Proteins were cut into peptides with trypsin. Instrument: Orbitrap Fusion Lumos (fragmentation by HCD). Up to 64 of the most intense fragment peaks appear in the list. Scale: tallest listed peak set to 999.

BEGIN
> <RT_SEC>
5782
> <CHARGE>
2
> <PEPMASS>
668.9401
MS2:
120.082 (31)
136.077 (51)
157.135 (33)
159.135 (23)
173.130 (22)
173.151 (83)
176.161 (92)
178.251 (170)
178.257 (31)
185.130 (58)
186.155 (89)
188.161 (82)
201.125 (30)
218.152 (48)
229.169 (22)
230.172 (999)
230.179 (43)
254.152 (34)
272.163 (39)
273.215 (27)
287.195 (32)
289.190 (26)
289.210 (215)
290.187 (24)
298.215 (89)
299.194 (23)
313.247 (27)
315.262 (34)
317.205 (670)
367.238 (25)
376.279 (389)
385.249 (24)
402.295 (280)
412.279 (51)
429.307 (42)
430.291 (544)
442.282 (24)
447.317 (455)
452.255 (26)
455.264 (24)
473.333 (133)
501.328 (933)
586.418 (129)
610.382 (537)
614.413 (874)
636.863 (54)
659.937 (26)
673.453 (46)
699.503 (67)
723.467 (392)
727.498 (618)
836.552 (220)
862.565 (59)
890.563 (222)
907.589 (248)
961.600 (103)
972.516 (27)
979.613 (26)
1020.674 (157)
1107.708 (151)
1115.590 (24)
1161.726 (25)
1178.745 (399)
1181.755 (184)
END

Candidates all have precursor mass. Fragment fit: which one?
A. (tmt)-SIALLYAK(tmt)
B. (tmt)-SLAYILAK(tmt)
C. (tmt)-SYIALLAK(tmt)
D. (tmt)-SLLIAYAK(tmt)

A, sequence (tmt)-SIALLYAK(tmt).

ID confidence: secure
Assigned peaks: {"136.077": "immonium Y", "157.135": "internal IA-CO", "185.130": "internal IA", "230.172": "whole tag", "289.210": "a1+", "298.215": "internal IAL", "317.205": "b1+", "376.279": "y1+", "402.295": "a2+", "412.279": "b2-H2O+", "429.307": "y2-H2O+", "430.291": "b2+", "447.317": "y2+", "473.333": "a3+", "501.328": "b3+", "586.418": "a4+", "610.382": "y3+", "614.413": "b4+", "659.937": "prec-H2O++", "699.503": "a5+", "723.467": "y4+", "727.498": "b5+", "836.552": "y5+", "862.565": "a6+", "890.563": "b6+", "907.589": "y6+", "961.600": "b7+", "1020.674": "y7+"}